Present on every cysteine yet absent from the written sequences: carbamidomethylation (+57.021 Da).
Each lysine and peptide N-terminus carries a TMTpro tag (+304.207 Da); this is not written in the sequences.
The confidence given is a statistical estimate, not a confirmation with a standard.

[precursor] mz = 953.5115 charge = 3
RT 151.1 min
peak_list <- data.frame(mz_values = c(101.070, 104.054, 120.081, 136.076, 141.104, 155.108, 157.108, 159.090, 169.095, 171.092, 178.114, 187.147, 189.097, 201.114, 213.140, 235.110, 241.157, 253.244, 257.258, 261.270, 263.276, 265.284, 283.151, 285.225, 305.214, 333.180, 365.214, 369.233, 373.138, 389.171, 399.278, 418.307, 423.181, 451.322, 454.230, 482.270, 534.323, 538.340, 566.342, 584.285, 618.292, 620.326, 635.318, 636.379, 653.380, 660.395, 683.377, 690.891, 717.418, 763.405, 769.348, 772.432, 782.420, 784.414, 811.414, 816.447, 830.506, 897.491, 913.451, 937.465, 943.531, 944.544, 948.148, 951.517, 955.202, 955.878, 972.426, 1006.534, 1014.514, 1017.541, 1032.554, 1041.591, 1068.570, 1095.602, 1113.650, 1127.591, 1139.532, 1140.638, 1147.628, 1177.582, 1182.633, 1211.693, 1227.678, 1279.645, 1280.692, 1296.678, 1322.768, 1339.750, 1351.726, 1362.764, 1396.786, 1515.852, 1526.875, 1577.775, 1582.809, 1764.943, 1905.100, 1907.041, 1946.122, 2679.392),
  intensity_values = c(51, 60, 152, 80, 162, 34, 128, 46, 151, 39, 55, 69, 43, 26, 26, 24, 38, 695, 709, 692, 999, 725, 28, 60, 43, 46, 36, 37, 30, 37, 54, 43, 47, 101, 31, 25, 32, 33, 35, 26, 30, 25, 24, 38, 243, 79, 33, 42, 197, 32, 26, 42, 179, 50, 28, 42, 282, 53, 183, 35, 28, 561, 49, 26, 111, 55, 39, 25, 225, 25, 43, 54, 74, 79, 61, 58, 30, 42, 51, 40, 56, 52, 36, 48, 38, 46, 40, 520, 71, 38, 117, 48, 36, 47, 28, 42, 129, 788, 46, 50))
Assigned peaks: [(101.070, "immonium Q"), (104.054, "immonium M"), (120.081, "immonium F"), (305.214, "whole tag"), (451.322, "y1"), (566.342, "y2"), (653.380, "y3"), (660.395, "b3"), (717.418, "b4"), (782.420, "y4"), (830.506, "b5"), (913.451, "y5"), (944.544, "b6"), (1014.514, "y6"), (1041.591, "b7"), (1095.602, "b8-NH3"), (1127.591, "y7"), (1339.750, "b10"), (1396.786, "b11")]
Possible sequences:
* QNLGINPANIGFSTLTMESDK [secure]
Modifications: only the fixed ones
Theoretical neutral mass: 2857.5141 Da
Precursor mass error: -0.5 ppm
Matched intensity: 28%
Observed mass: 2857.513 Da
Specificity: one end was not made by the enzyme
Order not shown by the fragments: Q1-L3, A8-I10, F12-T14

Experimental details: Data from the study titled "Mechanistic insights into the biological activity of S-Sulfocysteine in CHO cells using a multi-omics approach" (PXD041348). The sample was obtained from Cricetulus griseus. Experimental condition: run type: fraction series; strain: CHO-K1 GS; material: cells; extract: tryptic peptides, high pH reversed-phase fraction; fraction: fraction 3. Protease used: trypsin. These spectra were measured on timsTOF Pro.